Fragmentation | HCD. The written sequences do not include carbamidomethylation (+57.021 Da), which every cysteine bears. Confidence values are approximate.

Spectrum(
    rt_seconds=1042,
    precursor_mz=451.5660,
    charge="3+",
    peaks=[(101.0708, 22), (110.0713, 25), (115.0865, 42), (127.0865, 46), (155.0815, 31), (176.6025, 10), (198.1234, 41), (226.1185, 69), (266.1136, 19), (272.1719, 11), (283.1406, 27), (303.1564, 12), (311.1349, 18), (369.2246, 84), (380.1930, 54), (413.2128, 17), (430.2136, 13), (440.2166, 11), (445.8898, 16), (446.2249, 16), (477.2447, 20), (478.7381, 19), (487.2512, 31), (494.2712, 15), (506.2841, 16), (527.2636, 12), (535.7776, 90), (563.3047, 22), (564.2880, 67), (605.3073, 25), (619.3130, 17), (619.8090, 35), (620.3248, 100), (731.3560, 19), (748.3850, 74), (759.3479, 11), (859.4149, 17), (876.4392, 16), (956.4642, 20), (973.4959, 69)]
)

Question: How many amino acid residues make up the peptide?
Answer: 13 residues.

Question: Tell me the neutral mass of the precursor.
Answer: M = (m/z − 1.00728) × 3 = 1351.676 Da.

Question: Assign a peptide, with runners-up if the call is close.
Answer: {"PQGPPQQGGHPRP": "confident"}

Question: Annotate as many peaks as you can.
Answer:
101.0708 → immonium Q
110.0713 → immonium H
127.0865 → internal GP-28
155.0815 → internal GP
176.6025 → y3-17^2
198.1234 → a2
226.1185 → b2
266.1136 → b3-17
272.1719 → y2
283.1406 → b3
369.2246 → y3
380.1930 → b4
430.2136 → y8-17^2
445.8898 → p-17^3
446.2249 → p-17^3+i
477.2447 → b5
478.7381 → y9-17^2
487.2512 → y9^2
506.2841 → y4
527.2636 → y10-17^2
535.7776 → y10^2
563.3047 → y5
564.2880 → y11^2
605.3073 → b6
619.3130 → b12^2
619.8090 → y12-17^2
620.3248 → y6
731.3560 → y7-17
748.3850 → y7
859.4149 → y8-17
876.4392 → y8
956.4642 → y9-17
973.4959 → y9

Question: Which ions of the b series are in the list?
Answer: b2, b3, b4, b5, b6 and b12.

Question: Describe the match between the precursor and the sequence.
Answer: Error +1.2 ppm vs. calculated m/z 451.5655.

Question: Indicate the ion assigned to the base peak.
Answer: m/z 620.3248 = y6; the last 6 residues (GGHPRP), charge 1+.